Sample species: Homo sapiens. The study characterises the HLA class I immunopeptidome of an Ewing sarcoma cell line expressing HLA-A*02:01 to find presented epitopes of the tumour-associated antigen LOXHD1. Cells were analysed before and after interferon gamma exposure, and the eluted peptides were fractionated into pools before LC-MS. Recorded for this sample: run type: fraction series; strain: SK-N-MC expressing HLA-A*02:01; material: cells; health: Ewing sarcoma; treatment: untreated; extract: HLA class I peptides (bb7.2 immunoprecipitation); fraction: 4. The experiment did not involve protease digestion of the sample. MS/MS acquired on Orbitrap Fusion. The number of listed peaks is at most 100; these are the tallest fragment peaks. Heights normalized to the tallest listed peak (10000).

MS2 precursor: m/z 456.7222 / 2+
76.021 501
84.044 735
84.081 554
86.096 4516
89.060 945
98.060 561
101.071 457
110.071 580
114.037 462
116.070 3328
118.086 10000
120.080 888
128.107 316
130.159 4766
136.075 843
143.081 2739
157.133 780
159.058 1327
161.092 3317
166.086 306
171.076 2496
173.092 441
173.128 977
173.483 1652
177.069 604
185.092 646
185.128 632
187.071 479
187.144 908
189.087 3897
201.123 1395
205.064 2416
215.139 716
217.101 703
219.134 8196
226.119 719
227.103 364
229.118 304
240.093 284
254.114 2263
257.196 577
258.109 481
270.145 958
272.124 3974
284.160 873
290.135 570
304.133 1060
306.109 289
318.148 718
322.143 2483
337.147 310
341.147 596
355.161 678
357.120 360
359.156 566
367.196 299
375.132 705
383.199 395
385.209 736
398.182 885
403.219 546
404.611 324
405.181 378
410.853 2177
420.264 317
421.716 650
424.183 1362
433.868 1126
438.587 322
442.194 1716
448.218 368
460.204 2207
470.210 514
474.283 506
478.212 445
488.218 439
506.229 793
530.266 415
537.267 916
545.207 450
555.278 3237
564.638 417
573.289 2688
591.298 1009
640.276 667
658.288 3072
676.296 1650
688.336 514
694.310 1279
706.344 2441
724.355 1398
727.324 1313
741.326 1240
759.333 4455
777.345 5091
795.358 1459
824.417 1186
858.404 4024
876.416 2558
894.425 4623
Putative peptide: STTSTICTV
Estimated confidence: 0.99
Modified residues: none
Molecular formula: C36H65N9O16S
Calculated monoisotopic mass: 911.4270 Da
Precursor mass error: +3.1 ppm
Bonds covered: 6 of 8
Observed mass: 911.430 Da
Residues whose order the peaks leave open: S1-T2, S4-T5
Explained peaks: y1 at 118.09, y2 at 219.13, y3 at 322.14, y7 at 724.36, b2 at 189.09, b3 at 290.14, b5 at 478.21, b6 at 591.30, b7 at 694.31, b8 at 795.36, y2-H2O at 201.12, y3-H2O at 304.13, y7-H2O at 706.34, b2-H2O at 171.08, b3-H2O at 272.12, b4-H2O at 359.16, b5-H2O at 460.20, b6-H2O at 573.29, b7-H2O at 676.30, b8-H2O at 777.35, a2 at 161.09, int. CT-CO at 177.07, int. TI-CO at 187.14, int. CT at 205.06, int. TI at 215.14, int. IC at 217.10, int. TIC at 318.15, int. TSTI at 403.22, int. STIC at 405.18, imm. L/I at 86.10